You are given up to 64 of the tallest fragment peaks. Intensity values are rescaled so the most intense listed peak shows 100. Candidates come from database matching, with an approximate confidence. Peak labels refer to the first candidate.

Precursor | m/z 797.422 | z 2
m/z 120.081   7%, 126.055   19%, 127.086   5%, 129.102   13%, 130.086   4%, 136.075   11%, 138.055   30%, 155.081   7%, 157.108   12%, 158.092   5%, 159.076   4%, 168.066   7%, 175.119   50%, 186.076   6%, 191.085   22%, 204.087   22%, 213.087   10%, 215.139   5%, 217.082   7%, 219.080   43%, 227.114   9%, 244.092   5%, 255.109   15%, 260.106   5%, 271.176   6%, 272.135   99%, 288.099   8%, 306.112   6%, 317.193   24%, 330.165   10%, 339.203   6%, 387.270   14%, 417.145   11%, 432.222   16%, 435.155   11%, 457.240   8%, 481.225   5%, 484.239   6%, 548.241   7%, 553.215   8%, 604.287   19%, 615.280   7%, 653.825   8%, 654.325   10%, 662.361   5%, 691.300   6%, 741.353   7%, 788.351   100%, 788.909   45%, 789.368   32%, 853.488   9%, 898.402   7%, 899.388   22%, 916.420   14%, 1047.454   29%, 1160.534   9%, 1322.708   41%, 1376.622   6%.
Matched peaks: y1 +R at 175.119; y3 +VL at 387.270; y7 at 853.488; y12 at 1322.708; b2 +RD at 272.135; b7 at 741.353; b11^2+ at 604.287; b12^2+ +V at 653.825; y1-H2O at 157.108; y1-NH3 at 158.092; y2-NH3 at 271.176; b2-NH3 at 255.109; b9-H2O^2+ at 481.225; precursor-NH3^2+ at 788.909; internal TVE at 330.165; b12^2+ iso1 at 654.325
Candidate peptides:
1) RDPSVGEHTVEVLR (prob. 90%)
Modified residues: none; Chemical formula: C67H112N22O23; Bonds covered: 5 of 13; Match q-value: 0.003; Protein: Alpha-methylacyl-CoA racemase (Amacr, O09174); Taxon: Mus musculus; Neutral mass: 1592.829 Da; Order taken from the database: R1-D2, P3-E7, H8-E11

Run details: The biological source of the sample is Mus musculus. For digestion, trypsin was used. Note that the data were acquired on Q Exactive HF with HCD fragmentation.